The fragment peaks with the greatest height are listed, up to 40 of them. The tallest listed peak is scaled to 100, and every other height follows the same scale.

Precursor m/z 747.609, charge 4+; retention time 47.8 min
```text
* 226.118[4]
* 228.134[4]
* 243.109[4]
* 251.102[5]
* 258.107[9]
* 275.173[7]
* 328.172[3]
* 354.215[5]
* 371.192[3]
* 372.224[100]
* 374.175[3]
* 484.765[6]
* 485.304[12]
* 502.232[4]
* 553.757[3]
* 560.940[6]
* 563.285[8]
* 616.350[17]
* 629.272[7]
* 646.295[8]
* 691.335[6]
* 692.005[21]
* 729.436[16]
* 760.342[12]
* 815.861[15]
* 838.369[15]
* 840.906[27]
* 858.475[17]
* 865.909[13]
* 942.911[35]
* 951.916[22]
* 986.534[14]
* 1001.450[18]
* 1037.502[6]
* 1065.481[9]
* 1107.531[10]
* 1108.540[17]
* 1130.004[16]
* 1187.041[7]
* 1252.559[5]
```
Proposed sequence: GRGGPPGQFHDNANGGQ[Ammonia-loss]NGTVQEIMIPAGK
P(correct): 25%
Next best: GRGGPPGQFHDNAN[Ammonia-loss]GGQNGTVQEIMIPAGK (confidence 10%)
The peaks do not settle the modification site.
Observed mass: 2986.407 Da
Peak assignments for the leading candidate: y4+ at 372.224; b20-H2O++ at 942.911; b20++ at 951.916; b21++ at 1001.450; y6+ at 616.350; y8+ at 858.475; b23++ at 1130.004; y7+ at 729.436; b17++ at 815.861; y9+ at 986.534; b16++ at 760.342; y5+ at 485.304; int QE at 258.107; b22++ at 1065.481; b13++ at 646.295; y3+ at 275.173; y9-H2O++ at 484.765; y4-H2O+ at 354.215; int VQ at 228.134; int ANG at 243.109; int PAG at 226.118; int QEIM at 502.232; int QEI at 371.192; b4+ at 328.172; int EIM at 374.175; b11++ at 553.757

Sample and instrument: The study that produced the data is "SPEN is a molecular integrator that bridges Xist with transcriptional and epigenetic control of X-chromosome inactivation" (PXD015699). Species of origin: Mus musculus. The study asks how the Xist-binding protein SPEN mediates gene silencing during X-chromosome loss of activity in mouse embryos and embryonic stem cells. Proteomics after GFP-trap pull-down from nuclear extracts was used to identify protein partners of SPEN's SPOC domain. Conditions of this sample: material: nuclear extract; extract: GFP-trap immunoprecipitate. Proteins were subjected to digestion with trypsin. Instrument: Q Exactive HF-X (fragmentation by HCD).